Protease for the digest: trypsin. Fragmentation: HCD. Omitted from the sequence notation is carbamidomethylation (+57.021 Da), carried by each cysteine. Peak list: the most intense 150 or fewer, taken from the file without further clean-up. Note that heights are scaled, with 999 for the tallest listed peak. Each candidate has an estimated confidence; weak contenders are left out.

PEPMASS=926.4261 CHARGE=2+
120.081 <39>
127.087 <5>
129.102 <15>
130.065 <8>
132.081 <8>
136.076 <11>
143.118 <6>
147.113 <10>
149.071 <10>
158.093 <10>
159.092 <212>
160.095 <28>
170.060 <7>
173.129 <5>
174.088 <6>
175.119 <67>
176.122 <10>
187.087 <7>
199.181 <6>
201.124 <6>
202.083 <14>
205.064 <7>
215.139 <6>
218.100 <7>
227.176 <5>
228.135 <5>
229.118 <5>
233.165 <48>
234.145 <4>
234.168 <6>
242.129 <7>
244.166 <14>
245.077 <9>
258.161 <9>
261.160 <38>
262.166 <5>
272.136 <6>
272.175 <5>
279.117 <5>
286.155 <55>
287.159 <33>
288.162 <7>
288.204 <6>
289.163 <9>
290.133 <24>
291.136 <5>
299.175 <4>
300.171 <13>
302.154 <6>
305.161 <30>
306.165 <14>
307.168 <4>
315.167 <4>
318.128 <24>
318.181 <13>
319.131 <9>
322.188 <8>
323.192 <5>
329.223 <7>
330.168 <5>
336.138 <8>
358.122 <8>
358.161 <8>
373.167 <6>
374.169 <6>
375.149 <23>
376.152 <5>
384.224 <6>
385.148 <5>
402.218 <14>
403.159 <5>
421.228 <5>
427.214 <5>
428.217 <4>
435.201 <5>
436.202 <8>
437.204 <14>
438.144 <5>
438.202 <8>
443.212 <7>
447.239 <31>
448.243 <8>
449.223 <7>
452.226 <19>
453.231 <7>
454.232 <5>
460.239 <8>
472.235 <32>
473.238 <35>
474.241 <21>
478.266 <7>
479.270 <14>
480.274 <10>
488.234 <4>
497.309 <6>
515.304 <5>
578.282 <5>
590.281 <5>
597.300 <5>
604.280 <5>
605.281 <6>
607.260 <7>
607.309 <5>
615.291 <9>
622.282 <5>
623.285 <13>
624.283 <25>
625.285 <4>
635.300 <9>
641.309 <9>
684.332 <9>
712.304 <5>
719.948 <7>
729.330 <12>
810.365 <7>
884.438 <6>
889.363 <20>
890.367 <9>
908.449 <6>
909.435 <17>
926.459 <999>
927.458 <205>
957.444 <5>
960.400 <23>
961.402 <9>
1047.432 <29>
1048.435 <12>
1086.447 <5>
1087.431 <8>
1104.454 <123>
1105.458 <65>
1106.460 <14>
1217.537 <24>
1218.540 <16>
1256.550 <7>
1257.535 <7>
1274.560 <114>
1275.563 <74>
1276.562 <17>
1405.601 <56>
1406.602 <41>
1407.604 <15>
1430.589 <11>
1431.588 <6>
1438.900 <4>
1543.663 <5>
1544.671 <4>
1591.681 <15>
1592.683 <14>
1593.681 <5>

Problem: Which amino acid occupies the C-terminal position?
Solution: That is arginine (R).

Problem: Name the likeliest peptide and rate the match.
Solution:
#1 FLWMGIGSACNYYNR: 90%

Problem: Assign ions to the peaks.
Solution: 159.092 -> imm(W); 1104.454 -> y9; 1274.560 -> y11; 1275.563 -> y11 isotope; 175.119 -> y1; 1105.458 -> y9 isotope; 1405.601 -> y12; 233.165 -> a2; 1406.602 -> y12 isotope; 120.081 -> imm(F); 261.160 -> b2; 447.239 -> b3; 1047.432 -> y8; 160.095 -> imm(W) isotope; 318.128 -> int(WM); 290.133 -> int(WM-CO); 1217.537 -> y10; 375.149 -> int(WMG); 960.400 -> y7; 889.363 -> y6; 452.226 -> y3; 1276.562 -> y11 2nd isotope; 1218.540 -> y10 isotope; 1407.604 -> y12 2nd isotope; 1591.681 -> y13; 1106.460 -> y9 2nd isotope; 1592.683 -> y13 isotope; 300.171 -> int(LW); 729.330 -> y5; 1048.435 -> y8 isotope; 136.076 -> imm(Y); 158.093 -> y1-NH3; 176.122 -> y1 isotope; 289.163 -> y2; 890.367 -> y6 isotope; 319.131 -> int(WM) isotope; 615.291 -> y4; 961.402 -> y7 isotope; 635.300 -> b5; 1087.431 -> y9-NH3; 448.243 -> b3 isotope; 1257.535 -> y11-NH3; 1256.550 -> y11-H2O; 453.231 -> y3 isotope; 272.136 -> y2-NH3; 302.154 -> int(MGI); 234.168 -> a2 isotope; 291.136 -> int(WM-CO) isotope; 228.135 -> int(GIG); 607.309 -> a5; 262.166 -> b2 isotope; 376.152 -> int(WMG) isotope; 272.175 -> int(LW-CO); 435.201 -> y3-NH3; 1593.681 -> y13 2nd isotope; 712.304 -> y5-NH3; 438.144 -> int(CNY); 578.282 -> b4; 1086.447 -> y9-H2O; 488.234 -> int(LWMG); 315.167 -> int(GIGS)

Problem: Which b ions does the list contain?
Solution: b2, b3, b4 and b5.

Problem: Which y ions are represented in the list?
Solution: y1, y2, y3, y4, y5, y6, y7, y8, y9, y10, y11, y12 and y13.